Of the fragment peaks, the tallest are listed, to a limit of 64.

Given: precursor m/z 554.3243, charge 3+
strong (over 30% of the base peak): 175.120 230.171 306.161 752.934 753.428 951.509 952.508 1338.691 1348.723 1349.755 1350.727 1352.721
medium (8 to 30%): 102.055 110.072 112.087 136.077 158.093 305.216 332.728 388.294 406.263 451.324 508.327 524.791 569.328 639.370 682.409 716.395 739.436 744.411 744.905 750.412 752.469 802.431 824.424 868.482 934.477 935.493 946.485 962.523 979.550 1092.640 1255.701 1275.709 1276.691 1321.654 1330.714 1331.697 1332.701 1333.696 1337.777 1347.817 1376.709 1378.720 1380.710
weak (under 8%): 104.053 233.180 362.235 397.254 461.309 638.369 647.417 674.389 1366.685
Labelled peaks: 102.055 -> imm E, 112.087 -> imm R-NH3, 136.077 -> imm Y, 158.093 -> y(1)-NH3, 175.120 -> y(1), 305.216 -> whole tag, 332.728 -> y(3) 2+, 397.254 -> y(4) 2+, 406.263 -> b(1), 569.328 -> b(2), 647.417 -> y(3)-NH3, 682.409 -> b(3), 739.436 -> b(4), 868.482 -> b(5), 962.523 -> y(6)-NH3, 979.550 -> y(6), 1092.640 -> y(7), 1255.701 -> y(8)
Matches: {"(tmtpro)-TYLGEEGK(tmtpro)R": "99%"}
Mods: a TMTpro tag on the N-terminus and a TMTpro tag on K8
Calculated mass: 1659.9441 Da
Precursor mass error: +4.2 ppm
Matched intensity: 20%
Protein match: N-terminal Xaa-Pro-Lys N-methyltransferase 1 (Ntmt1, Q8R2U4)
Neutral mass: 1659.951 Da
Residues the ladder does not order: G7-K8

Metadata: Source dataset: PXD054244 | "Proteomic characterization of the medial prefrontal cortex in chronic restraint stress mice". The sample under study is from Mus musculus. Conditions of this sample: material: medial prefrontal cortex. Proteins were proteolysed with trypsin. Data acquired on Orbitrap Fusion Lumos.